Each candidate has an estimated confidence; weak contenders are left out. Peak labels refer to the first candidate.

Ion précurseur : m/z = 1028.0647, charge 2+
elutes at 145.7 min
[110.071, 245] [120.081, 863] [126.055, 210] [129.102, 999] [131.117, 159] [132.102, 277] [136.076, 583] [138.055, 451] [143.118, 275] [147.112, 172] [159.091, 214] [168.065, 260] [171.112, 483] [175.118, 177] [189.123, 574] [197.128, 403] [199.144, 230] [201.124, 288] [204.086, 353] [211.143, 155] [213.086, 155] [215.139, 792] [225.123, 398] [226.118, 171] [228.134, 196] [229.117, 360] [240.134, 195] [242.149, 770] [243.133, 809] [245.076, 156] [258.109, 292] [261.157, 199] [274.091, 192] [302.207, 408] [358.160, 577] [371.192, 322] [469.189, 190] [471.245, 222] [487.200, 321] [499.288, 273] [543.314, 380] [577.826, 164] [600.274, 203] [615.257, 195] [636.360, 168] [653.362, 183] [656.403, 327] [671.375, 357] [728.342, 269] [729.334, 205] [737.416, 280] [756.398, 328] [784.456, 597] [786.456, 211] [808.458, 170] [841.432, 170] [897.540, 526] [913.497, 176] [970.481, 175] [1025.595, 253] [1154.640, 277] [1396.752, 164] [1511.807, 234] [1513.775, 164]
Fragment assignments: 132.102 y1, 189.123 y2, 302.207 y3, 242.149 b2, 499.288 b4, 671.375 b6, 784.456 b7, 897.540 b8, 1025.595 b9, 1154.640 b10, 577.826 b10 2+, 1511.807 b13, 756.398 b13 2+, 171.112 y2-H2O, 225.123 b2-NH3, 653.362 b6-H2O, 358.160 int. LED, 371.192 int. LQE, 471.245 int. LEDL, 487.200 int. ELED
Best hit: IQKETALLQELEDLELGI 0.99
Modified residues: none
Elemental formula: C91H155N21O32
Error: +0.1 ppm
Explained intensity: 37%
Bond coverage: 11 of 17
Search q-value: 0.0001
From protein: Eukaryotic translation initiation factor 2A (EIF2A, Q9BY44)
Residues: 568-585
Species: Homo sapiens
Measured neutral mass: 2054.115 Da
Order not fixed by the main ion series: I1-Q2, K3-E4, T5-A6, L11-D13, L14-E15

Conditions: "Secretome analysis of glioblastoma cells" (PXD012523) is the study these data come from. The sample was obtained from Homo sapiens. Sample details: strain: LN308 glioblastoma cell line; material: conditioned medium (secretome); medium: serum-free DMEM; extract: ethanol-precipitated proteins, tryptic digest. Protease used: trypsin. Mass spectrometer Q Exactive, fragmentation HCD.